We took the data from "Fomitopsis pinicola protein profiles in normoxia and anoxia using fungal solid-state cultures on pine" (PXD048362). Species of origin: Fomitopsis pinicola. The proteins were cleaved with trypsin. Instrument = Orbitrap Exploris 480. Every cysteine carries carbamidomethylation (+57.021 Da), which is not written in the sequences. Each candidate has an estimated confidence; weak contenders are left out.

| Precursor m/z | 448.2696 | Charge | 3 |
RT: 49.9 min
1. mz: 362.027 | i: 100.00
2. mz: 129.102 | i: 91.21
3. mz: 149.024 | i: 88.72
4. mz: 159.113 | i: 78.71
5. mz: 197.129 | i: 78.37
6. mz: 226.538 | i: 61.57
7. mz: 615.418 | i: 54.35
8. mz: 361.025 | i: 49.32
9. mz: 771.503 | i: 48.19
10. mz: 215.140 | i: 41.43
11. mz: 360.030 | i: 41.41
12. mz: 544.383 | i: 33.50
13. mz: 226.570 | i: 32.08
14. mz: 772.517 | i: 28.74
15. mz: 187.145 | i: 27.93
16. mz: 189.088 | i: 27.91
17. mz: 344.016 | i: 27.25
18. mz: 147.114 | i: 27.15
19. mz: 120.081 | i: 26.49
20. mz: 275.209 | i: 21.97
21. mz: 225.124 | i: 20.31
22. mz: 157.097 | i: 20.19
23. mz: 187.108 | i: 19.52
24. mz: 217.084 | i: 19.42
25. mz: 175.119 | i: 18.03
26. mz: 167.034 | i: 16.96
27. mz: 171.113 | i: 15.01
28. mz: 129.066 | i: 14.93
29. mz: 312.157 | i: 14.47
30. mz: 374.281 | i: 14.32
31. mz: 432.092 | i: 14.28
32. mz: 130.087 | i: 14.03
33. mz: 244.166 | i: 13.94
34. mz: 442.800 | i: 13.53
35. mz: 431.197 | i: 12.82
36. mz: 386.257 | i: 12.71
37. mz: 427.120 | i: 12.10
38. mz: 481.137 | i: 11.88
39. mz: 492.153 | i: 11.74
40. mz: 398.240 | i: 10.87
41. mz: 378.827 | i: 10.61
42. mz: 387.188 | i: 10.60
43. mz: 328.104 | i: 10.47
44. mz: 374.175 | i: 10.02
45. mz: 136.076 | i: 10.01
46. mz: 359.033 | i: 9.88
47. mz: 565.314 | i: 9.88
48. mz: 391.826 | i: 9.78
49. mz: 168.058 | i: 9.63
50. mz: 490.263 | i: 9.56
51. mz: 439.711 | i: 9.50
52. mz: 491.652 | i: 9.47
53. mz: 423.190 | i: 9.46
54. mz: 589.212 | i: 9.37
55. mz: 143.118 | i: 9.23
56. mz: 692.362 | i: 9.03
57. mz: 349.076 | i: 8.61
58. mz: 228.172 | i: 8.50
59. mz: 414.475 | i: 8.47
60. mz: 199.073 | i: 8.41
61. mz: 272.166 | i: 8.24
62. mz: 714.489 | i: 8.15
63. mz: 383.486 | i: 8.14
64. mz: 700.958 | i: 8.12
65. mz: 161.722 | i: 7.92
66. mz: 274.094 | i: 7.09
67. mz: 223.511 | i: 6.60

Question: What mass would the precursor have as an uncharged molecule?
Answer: Result 1341.787 Da; calc: (m/z − 1.00728) × 3.

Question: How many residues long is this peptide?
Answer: Peptide length = 13 residues.

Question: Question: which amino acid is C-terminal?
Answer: K, that is, lysine.

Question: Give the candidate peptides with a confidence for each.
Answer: EIDTLGVAGIVKK, very strong, 99%

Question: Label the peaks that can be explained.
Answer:
y1-H2O: 129.102
y1-NH3: 130.087
y1: 147.114
a2: 215.140
b2-H2O: 225.124
y2: 275.209
y3: 374.281
y8^2: 386.257
DTLG internal: 387.188
y9^2: 442.800
y5: 544.383
y6: 615.418
y7: 714.489
y8: 771.503

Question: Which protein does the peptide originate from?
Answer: agmatinase (FOMPIDRAFT_1037517, S8DZT5, Fomitopsis schrenkii), residues 293 to 305.